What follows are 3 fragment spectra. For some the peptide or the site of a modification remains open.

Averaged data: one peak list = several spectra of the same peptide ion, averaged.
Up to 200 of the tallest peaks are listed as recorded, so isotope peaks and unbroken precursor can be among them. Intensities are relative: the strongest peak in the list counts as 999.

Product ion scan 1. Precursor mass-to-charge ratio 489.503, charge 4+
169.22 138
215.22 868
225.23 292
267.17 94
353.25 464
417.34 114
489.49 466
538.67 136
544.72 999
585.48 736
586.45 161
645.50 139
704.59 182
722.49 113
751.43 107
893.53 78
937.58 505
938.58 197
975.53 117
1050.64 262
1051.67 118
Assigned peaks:
mz,ion
937.58,y8
1050.64,y9
585.48,y10-H2O++
225.23,b2-H2O
353.25,b3-H2O
751.43,b6-NH3
215.22,a2
544.72,b9-H2O++ or b9-NH3++
938.58,y8 M+1
1051.67,y9 M+1
Sequences that fit:
1) EIQIM[Oxidation]HHLSEHPNVVR, 0.60

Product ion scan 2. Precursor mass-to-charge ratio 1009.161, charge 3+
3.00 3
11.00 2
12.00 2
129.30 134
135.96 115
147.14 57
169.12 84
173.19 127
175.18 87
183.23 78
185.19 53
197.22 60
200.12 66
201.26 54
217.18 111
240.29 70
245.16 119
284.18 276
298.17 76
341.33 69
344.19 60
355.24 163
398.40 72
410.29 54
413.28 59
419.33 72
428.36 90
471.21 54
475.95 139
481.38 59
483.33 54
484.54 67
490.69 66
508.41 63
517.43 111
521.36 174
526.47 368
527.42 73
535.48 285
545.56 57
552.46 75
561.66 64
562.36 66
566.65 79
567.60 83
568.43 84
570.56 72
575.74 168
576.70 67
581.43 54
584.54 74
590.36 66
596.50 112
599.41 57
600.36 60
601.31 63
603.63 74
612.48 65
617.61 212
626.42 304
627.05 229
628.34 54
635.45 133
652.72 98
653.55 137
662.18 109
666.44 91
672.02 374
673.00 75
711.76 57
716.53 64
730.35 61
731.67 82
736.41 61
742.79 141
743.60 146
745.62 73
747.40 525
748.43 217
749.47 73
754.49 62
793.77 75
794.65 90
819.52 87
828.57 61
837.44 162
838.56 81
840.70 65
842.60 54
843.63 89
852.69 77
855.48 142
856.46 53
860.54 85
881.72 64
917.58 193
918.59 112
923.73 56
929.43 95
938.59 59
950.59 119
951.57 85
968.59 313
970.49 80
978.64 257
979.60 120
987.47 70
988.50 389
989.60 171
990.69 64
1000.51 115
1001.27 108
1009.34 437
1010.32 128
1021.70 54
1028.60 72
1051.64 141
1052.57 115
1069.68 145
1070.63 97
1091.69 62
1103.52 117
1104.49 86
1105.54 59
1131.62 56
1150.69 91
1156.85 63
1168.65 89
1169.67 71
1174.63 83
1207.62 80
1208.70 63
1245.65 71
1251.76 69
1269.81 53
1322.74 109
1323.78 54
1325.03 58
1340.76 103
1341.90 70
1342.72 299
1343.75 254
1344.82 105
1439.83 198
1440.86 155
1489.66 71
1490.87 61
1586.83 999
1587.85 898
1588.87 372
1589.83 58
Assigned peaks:
mz,ion
175.18,y1
521.36,y4
747.40,y6
860.54,y7
917.58,y8
988.50,y9
1103.52,y10
1174.63,y11
1245.65,y12
1342.72,y13
672.02,y13++
1586.83,y15
843.63,y16++
929.43,y18++
200.12,b2
481.38,b5
754.49,b8
855.48,b9
428.36,b9++
968.59,b10
1069.68,b11
535.48,b11++
1168.65,b12
1269.81,b13
1340.76,b14
1439.83,b15
730.35,y6-NH3
183.23,b2-NH3
736.41,b8-H2O
837.44,b9-H2O
950.59,b10-H2O
1051.64,b11-H2O
526.47,b11-H2O++
1150.69,b12-H2O
1251.76,b13-H2O
626.42,b13-H2O++
1322.74,b14-H2O
635.45,b13++ or b7-H2O
748.43,y6 M+1
838.56,b9-H2O M+1
856.46,b9 M+1
918.59,y8 M+1
989.60,y9 M+1
1070.63,b11 M+1
1104.49,y10 M+1
1169.67,b12 M+1
1341.90,b14 M+1
1343.75,y13 M+1
1440.86,b15 M+1
1587.85,y15 M+1
Sequences that fit:
1) AQSHGATTTITVTAVPFPAADAGLPEGC[Carbamidomethyl]ER, 0.99
Chemical formula: C129H205N37O45S | Intensity explained: 50% | Order taken from the database: A1-Q2, S3-G5, A6-T8, P16-F17, P25-E26, G27-E29

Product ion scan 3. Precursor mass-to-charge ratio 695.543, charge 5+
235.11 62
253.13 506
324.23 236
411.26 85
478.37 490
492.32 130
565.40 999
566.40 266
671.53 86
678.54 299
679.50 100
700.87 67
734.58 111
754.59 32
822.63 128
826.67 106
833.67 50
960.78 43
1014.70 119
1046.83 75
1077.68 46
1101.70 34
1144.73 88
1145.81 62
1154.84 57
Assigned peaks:
mz,ion
478.37,y4
565.40,y5
678.54,y6
253.13,b2
324.23,b3
411.26,b4
700.87,b13++
822.63,b16++
960.78,b18++
1046.83,b20++
826.67,b23+++
235.11,b2-H2O
492.32,b5-H2O
1144.73,a11
566.40,y5 M+1
679.50,y6 M+1
Sequences that fit:
1) DHASVQINIGHLDAN[Deamidated]GLYDGHFTTFALSGFVR, 0.75
2) DHASVQIN[Deamidated]IGHLDANGLYDGHFTTFALSGFVR, 0.05
3) DHASVQ[Deamidated]INIGHLDANGLYDGHFTTFALSGFVR, 0.05
The peaks do not settle the modification site.

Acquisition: The sample under study is from Zea mays. Precursors were fragmented using HCD. Fragments were measured at unit resolution, so match them within 0.5 m/z.